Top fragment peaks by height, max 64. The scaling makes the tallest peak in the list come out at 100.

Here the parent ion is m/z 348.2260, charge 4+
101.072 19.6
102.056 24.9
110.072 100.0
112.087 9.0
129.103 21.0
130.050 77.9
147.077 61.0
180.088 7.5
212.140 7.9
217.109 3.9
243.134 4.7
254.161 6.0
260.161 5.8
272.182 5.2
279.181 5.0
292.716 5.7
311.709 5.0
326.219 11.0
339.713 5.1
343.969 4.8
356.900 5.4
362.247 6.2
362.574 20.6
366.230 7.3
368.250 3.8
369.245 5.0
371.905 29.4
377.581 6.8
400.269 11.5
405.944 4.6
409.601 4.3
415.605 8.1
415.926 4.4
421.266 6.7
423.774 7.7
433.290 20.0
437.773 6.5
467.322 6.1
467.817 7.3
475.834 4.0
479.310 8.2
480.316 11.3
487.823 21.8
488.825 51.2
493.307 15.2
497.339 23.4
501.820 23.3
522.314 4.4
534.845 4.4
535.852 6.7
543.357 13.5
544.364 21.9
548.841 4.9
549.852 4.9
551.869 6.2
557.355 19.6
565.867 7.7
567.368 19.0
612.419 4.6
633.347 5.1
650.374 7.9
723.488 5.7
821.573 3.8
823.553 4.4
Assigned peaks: 110.072 imm. H, 130.050 y(1)-NH3, 147.077 y(1), 488.825 b(8)-NH3++, 497.339 b(8)++, 129.103 b(2)++, 557.355 b(9)-NH3++, 101.072 imm. Q, 112.087 imm. R-NH3, 650.374 y(5), 565.867 b(9)++, 377.581 b(9)+++, 421.266 y(10)+++, 362.247 b(6)-NH3++, 254.161 int PR, 260.161 y(2), 723.488 b(6)-NH3, 633.347 y(5)-NH3, 343.969 p-NH3++++, 243.134 y(2)-NH3
Candidates: {"KKTRIIPRHLQ": "99%"}
Molecular formula: C62H112N22O14; Monoisotopic mass: 1388.8728 Da; Matched intensity: 52%; Backbone bonds with an ion: 6 of 10; Precursor neutral mass: 1388.875 Da; Termini: one end was not made by the enzyme; Residues whose order the peaks leave open: T3-I6, P7-R8

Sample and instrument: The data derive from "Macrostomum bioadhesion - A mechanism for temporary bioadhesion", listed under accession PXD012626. The biological material was derived from Macrostomum lignano. Sample conditions: strain: DV1; material: tail tissue; extract: deglycosylated. Proteins were digested with Lys-N. Fragmentation was carried out by HCD, with Q Exactive as the instrument.